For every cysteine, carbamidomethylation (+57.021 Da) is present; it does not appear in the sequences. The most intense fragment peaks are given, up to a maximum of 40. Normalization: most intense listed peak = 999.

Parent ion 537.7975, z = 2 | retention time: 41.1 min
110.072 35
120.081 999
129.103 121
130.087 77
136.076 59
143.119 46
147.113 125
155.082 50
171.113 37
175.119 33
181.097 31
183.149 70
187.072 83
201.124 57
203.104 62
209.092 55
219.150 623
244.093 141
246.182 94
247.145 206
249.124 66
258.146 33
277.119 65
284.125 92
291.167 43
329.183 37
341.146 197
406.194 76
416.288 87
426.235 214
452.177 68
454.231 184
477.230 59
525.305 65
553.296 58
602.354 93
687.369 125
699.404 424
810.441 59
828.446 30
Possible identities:
1. VFEPGEGIVK (confidence 99%)
Mods: none
Calculated monoisotopic mass: 1073.5757 Da
Protein: UPF0597 protein HMPREF9195_02031 (HMPREF9195_02031, A0AA87TFR5)
Location: 389-398
Neutral mass: 1073.580 Da
Ions assigned:
y1 +K	147.113
y2 +V	246.182
y4 +GI	416.288
y6 +GE	602.354
y7 +P	699.404
y8 +E	828.446
b2 +VF	247.145
y1-H2O	129.103
y1-NH3	130.087
y8-H2O	810.441
a2	219.150
int GI-CO	143.119
int PG	155.082
int GI	171.113
int GE	187.072
int GEG	244.093
int FE-CO	249.124
int FE	277.119
int EPG	284.125
int PGEG	341.146
int PGEGI	454.231
int PGEGIV	553.296
F immonium	120.081

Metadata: Conditions of this sample: material: cell pellet. Digestion was done with trypsin. The instrument was Q Exactive.